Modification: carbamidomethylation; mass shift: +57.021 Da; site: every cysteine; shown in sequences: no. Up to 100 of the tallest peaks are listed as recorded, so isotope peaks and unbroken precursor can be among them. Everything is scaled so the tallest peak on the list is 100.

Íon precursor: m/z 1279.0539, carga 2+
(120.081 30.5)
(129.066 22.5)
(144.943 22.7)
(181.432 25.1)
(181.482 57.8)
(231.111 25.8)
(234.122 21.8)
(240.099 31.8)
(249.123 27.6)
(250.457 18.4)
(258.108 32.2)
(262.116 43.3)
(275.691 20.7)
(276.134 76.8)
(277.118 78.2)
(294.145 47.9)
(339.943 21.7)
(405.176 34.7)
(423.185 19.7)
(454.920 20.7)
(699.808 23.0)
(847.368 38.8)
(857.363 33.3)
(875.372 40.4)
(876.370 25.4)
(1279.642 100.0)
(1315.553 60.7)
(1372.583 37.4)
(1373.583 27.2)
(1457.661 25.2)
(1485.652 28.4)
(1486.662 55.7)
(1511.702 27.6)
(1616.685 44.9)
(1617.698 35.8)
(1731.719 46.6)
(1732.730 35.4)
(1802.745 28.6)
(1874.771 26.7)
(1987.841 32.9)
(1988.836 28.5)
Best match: FTLDCTHPVEDGIMDAANFEQF [confident, 99%]
Mods: only the fixed ones | Formula: C112H161N27O38S2 | Monoisotopic mass: 2556.0937 Da | Backbone bonds with an ion: 11 of 21 | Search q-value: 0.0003 | Protein: Large ribosomal subunit protein eL22 (RPL22, P35268) | Organism: Homo sapiens
Assigned peaks:
277.118 y2-NH3
276.134 y2-H2O
1315.553 b11
294.145 y2
1731.719 b15
1616.685 b14
262.116 int. NF
875.372 b7
847.368 a7
1372.583 b12
1617.698 b14 13C
1732.730 b15 13C
405.176 y3-H2O
857.363 b7-H2O
1987.841 b18
258.108 int. EQ
120.081 Imm-F
1802.745 b16
1988.836 b18 13C
1485.652 b13
249.123 b2
1373.583 b12 13C
231.111 b2-H2O
876.370 b7 13C
1457.661 a13
234.122 int. NF-CO
423.185 y3

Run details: Biological source: Homo sapiens. Recorded for this sample: strain: HEK293T; material: cells; genotype: overexpression of FLAG-tagged LARS; extract: anti-FLAG affinity purification, in-gel digest of LARS band. Digestion protease: trypsin. The instrument was Orbitrap Eclipse.